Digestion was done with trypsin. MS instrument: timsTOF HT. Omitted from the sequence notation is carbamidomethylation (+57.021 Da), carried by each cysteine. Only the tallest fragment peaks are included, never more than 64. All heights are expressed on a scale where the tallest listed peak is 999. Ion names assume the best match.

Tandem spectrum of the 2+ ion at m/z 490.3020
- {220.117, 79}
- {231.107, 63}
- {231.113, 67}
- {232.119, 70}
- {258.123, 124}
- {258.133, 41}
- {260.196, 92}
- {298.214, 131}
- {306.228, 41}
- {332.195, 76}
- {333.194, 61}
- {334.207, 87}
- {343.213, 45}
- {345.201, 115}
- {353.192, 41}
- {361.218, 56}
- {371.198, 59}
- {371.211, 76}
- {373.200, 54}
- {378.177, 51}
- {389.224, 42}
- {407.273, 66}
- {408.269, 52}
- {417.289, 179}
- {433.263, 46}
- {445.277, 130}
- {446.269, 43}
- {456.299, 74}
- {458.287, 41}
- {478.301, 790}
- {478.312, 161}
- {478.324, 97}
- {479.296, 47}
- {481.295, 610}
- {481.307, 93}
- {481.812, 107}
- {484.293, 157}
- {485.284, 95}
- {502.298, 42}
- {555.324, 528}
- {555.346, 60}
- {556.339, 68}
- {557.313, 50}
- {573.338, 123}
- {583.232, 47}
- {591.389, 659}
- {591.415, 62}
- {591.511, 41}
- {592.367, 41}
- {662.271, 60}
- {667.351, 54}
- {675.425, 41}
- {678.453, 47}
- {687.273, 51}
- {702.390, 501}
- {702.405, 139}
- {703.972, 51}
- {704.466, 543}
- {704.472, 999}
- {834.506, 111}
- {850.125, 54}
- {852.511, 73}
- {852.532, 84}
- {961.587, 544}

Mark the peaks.
260.20 = y2 +LK | 407.27 = y3 +F | 478.30 = y4 +A | 591.39 = y5 +I | 704.47 = y6 +I | 389.22 = b3 +QFI | 502.30 = b4 +I | 573.34 = b5 +A | 834.51 = y7-NH3 | 258.12 = b2-H2O | 371.21 = b3-H2O | 484.29 = b4-H2O | 485.28 = b4-NH3 | 555.32 = b5-H2O | 702.41 = b6-H2O | 361.22 = a3 | 481.30 = precursor-H2O 2+ | 298.21 = int(IIA) | 332.20 = int(IAF)

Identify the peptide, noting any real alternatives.
QFIIAFLK (confidence 99%)

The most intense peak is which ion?
For m/z 704.472, the assignment is y6: the last 6 residues (IIAFLK), charge 1+.